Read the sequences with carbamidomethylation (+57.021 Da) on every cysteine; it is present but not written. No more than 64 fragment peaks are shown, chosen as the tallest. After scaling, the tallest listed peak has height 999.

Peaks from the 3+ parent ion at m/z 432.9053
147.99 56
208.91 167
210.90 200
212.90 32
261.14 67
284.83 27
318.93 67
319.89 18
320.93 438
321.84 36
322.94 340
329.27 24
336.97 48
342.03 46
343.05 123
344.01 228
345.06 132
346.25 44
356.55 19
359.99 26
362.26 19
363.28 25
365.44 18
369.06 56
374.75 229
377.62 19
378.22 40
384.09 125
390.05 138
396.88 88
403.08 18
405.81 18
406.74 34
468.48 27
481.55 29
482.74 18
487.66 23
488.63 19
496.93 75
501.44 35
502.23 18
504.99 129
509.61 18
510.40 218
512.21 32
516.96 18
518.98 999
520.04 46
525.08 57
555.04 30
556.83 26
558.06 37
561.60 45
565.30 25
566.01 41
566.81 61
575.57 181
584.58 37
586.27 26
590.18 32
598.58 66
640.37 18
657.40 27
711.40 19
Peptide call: TSRIQAKNHLE
P(correct): 0.99
Mods: none; Calculated monoisotopic mass: 1295.6946 Da; Mass error: -0.4 ppm; Measured neutral mass: 1295.694 Da; Stretches of unproven order: T1-Q5, N8-H9
Assigned peaks:
| m/z | ion |
|---|---|
| 147.99 | y1 |
| 261.14 | y2 |
| 320.93 | y5(2+) |
| 329.27 | b6(2+) |
| 384.09 | b10(3+) or b7-18(2+) |
| 512.21 | y4 |
| 518.98 | b9(2+) |
| 575.57 | b10(2+) |
| 586.27 | b5 |
| 657.40 | b6 |

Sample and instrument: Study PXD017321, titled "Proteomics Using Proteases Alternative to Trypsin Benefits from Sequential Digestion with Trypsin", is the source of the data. The biological material was derived from Schizosaccharomyces pombe OY26. Sample conditions: strain: oy26; material: whole cell lysate; extract: in-gel digest with GluC. Protein cleavage by Glu-C. Acquisition details: instrument LTQ Orbitrap Elite, fragmentation CID. Fragment tolerance: 0.5 m/z.